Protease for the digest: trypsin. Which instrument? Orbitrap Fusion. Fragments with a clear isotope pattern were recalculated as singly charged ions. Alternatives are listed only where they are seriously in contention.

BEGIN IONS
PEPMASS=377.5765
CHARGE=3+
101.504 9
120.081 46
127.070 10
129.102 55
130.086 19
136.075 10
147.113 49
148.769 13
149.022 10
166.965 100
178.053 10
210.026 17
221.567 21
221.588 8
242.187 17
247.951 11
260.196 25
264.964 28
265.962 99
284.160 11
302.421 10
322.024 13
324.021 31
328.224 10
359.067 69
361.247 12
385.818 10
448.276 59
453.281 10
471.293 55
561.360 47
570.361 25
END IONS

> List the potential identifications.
{"KLASAVLSTLK": "firm, 99%"}

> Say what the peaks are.
147.113	y1
260.196	y2
361.247	y3
448.276	y4
561.360	y5
242.187	b2
471.293	b5
570.361	b6
129.102	y1-H2O
130.086	y1-NH3
453.281	b5-H2O

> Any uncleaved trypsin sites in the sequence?
n = 1; after K1.